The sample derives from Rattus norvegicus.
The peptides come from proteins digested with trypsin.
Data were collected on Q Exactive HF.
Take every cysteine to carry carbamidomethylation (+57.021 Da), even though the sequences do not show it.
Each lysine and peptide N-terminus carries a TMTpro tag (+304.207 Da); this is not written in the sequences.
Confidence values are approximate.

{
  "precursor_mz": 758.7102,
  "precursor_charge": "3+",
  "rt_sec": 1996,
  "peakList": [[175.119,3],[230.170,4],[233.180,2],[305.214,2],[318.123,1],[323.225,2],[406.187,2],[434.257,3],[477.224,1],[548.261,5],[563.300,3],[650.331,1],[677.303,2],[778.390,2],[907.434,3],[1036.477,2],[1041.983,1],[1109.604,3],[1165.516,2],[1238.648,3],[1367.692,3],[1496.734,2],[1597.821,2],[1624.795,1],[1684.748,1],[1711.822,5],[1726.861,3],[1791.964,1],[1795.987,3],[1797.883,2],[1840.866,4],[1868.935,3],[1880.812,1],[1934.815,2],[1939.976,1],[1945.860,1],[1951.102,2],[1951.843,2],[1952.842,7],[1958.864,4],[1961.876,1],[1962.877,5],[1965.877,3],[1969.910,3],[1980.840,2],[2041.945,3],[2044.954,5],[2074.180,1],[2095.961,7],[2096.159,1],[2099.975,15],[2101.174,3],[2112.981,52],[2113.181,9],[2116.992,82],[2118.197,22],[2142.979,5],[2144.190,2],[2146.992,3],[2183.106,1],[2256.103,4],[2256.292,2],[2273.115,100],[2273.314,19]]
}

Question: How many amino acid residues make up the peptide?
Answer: The peptide is 14 residues long.

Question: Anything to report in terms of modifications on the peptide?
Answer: No modification to report.

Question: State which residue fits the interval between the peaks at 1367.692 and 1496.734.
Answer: The gap amounts to 129.042; the matching residue is glutamate (E) at residue mass 129.043.

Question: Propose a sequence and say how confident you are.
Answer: EESQEEEKEAAACR
Posterior probability: 0.99

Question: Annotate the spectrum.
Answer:
mz,ion
175.119,y1
305.214,whole tag
318.123,y2-NH3
406.187,y3
434.257,b1
477.224,y4
548.261,y5
563.300,b2
650.331,b3
677.303,y6
778.390,b4
907.434,b5
1036.477,b6
1041.983,b13-NH3^2+
1109.604,y7
1165.516,b7
1238.648,y8
1367.692,y9
1496.734,y10
1597.821,b8
1624.795,y11
1711.822,y12
1726.861,b9
1840.866,y13
1868.935,b11
1939.976,b12

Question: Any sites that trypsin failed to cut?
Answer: The chain stayed uncut after K8, which makes 1.

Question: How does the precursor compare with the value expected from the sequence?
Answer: The error is -0.1 ppm, given a calculated m/z of 758.7103.

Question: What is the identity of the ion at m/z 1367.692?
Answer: The peak at m/z 1367.692 is y9: the last 9 residues (EEKEAAACR), charge 1+.